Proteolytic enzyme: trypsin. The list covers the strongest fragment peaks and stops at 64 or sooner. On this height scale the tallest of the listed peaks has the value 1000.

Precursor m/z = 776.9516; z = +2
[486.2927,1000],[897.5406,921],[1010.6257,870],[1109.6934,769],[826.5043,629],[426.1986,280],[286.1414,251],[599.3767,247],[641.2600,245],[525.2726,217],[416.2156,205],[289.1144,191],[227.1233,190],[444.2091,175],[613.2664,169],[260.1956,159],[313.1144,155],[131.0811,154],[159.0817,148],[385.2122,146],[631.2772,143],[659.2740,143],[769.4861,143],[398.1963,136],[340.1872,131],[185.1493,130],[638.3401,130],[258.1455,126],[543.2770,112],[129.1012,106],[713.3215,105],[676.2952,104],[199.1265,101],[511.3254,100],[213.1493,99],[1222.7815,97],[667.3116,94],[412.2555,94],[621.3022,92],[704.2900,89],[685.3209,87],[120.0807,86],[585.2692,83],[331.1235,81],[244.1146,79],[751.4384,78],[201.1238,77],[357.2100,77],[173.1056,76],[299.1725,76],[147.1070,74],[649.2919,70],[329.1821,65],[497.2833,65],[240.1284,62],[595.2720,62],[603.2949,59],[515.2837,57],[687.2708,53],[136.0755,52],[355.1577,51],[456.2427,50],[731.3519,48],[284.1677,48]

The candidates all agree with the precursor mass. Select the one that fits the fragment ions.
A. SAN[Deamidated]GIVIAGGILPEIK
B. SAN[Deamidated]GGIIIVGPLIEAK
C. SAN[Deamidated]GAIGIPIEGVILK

Choice A, SAN[Deamidated]GIVIAGGILPEIK. Matched b and y ions stand at 12 for A, 3 for B and 3 for C.

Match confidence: highly likely, 95%
Explained peaks: 260.1956 [y2+]; 486.2927 [y4+]; 599.3767 [y5+]; 769.4861 [y7+]; 826.5043 [y8+]; 897.5406 [y9+]; 1010.6257 [y10+]; 1109.6934 [y11+]; 1222.7815 [y12+]; 331.1235 [b4+]; 444.2091 [b5+]; 543.2770 [b6+]; 129.1012 [y1-H2O+]; 313.1144 [b4-H2O+]; 426.1986 [b5-H2O+]; 525.2726 [b6-H2O+]; 131.0811 [a2+]; 416.2156 [a5+]; 515.2837 [a6+]; 286.1414 [internal N[Deamidated]GI]; 299.1725 [internal IAGG]; 340.1872 [internal LPE]